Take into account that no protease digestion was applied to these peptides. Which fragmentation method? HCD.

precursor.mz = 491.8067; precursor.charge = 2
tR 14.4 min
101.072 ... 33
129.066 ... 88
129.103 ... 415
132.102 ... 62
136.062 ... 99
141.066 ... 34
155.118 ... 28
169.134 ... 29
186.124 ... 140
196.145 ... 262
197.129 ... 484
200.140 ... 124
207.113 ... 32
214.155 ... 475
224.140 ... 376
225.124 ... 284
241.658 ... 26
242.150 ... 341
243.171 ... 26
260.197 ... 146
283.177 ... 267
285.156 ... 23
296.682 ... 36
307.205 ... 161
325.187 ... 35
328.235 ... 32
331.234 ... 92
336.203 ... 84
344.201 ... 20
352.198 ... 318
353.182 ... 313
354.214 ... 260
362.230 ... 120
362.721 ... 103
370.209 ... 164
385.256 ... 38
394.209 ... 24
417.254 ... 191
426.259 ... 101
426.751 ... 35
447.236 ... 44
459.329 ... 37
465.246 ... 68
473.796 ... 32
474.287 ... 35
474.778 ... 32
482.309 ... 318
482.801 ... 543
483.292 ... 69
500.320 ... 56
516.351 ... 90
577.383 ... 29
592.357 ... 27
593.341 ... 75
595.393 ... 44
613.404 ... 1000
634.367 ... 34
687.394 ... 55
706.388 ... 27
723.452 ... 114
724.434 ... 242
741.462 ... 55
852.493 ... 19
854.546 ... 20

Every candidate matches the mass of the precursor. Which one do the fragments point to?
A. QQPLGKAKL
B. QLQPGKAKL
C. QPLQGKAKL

(B)
b and y ion matches: 7 for A, 12 for B and 7 for C.

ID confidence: 99%
Ions assigned: 132.102 y1, 260.197 y2, 331.234 y3, 459.329 y4, 516.351 y5, 613.404 y6, 307.205 y6^2, 741.462 y7, 854.546 y8, 242.150 b2, 370.209 b3, 426.259 b8^2, 243.171 y2-17, 724.434 y7-17, 362.721 y7-17^2, 224.140 b2-18, 225.124 b2-17, 352.198 b3-18, 353.182 b3-17, 634.367 b6-18, 706.388 b7-17, 417.254 b8-18^2, 101.072 a1, 214.155 a2, 482.801 precursor-18^2, 483.292 precursor-17^2, 186.124 int GK, 200.140 int KA, 283.177 int PGK, 328.235 int KAK, 354.214 int PGKA, 385.256 int GKAK, 482.309 int PGKAK